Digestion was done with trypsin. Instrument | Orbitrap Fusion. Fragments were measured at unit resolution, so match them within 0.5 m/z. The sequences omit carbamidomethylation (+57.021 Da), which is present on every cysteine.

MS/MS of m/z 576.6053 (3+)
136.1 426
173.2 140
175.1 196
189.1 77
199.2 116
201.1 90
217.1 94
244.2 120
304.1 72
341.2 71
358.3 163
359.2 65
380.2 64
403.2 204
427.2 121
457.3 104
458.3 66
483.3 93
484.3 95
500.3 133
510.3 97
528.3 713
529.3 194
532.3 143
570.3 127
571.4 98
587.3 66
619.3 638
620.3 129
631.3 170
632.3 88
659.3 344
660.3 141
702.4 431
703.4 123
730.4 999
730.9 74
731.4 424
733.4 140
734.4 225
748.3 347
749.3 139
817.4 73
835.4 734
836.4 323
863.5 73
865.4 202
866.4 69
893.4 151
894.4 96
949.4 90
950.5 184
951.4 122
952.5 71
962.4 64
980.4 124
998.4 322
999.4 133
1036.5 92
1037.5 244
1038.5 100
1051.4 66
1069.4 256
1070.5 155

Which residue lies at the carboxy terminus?
Arginine (R)

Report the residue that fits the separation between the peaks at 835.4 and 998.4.
A difference of 163.0 is observed; it matches tyrosine (Y), residue mass 163.1.

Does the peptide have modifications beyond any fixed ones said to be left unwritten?
None to report.

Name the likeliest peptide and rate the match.
1) RGVNTMAYSESEIDR | secure

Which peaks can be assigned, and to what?
175.1 [y1]; 403.2 [y3]; 532.3 [y4]; 619.3 [y5]; 748.3 [y6]; 835.4 [y7]; 998.4 [y8]; 1069.4 [y9]; 427.2 [b4]; 528.3 [b5]; 659.3 [b6]; 730.4 [b7]; 893.4 [b8]; 980.4 [b9]; 817.4 [y7-H2O]; 1051.4 [y9-H2O]; 510.3 [b5-H2O]; 962.4 [b9-H2O]; 631.3 [a6]; 136.1 [imm Y]; 529.3 [b5+i]; 620.3 [y5+i]; 660.3 [b6+i]; 749.3 [y6+i]; 836.4 [y7+i]; 894.4 [b8+i]; 999.4 [y8+i]; 1070.5 [y9+i]

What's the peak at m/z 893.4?
For m/z 893.4, the assignment is b8: the first 8 residues (RGVNTMAY), charge 1+.

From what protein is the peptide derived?
3-isopropylmalate dehydrogenase (leuB, Q10WI3), residues 158 to 172.

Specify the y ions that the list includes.
y1, y3, y4, y5, y6, y7, y8 and y9.

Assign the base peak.
That's b7 at m/z 730.4, in other words the first 7 residues (RGVNTMA), charge 1+.